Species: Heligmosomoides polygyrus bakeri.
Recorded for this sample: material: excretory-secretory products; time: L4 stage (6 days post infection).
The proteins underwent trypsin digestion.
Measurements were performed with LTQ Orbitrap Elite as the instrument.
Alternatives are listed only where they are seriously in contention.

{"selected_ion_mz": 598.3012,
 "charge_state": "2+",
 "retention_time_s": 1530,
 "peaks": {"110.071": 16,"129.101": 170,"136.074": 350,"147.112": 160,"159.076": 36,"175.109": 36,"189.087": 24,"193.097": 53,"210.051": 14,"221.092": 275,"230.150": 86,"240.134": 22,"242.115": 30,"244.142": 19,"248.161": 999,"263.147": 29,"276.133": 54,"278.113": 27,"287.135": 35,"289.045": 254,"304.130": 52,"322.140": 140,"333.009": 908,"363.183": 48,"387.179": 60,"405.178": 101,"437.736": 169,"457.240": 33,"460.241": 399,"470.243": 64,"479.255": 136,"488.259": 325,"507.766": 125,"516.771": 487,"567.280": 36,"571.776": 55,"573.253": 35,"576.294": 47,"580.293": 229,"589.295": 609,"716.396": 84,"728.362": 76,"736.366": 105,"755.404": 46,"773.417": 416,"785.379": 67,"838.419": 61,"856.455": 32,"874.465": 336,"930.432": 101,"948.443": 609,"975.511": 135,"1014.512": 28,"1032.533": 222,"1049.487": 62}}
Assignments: y1 +K = 147.112, y2 +T = 248.161, y4 +PD = 460.241, y6 +QK = 716.396, y7 +G = 773.417, y8 +T = 874.465, y8^2+ = 437.736, y9 +T = 975.511, y9^2+ = 488.259, y10 +G = 1032.533, y10^2+ = 516.771, b2 +YG = 221.092, b3 +T = 322.140, b7 = 736.366, b9 +PD = 948.443, b10 +T = 1049.487, y1-H2O = 129.101, y2-H2O = 230.150, y7-H2O = 755.404, y8-H2O = 856.455, y9-H2O^2+ = 479.255, y10-H2O^2+ = 507.766, b3-H2O = 304.130, b4-H2O = 405.178, b9-H2O = 930.432, a2 = 193.097, prec-H2O^2+ = 589.295, int(GT) = 159.076, int(TGQ) = 287.135, imm(Y) = 136.074
Proposed peptide: YGTTGQKPDTK
ID confidence: 99%
Modified residues: none
Precursor mass error: -0.2 ppm
Intensity explained: 75%
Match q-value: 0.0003
Protein: HTH_48 domain-containing protein (HPBE_LOCUS6967, A0A183FJ27)
Residues: 18-28
Residues the ladder does not order: Q6-K7, P8-D9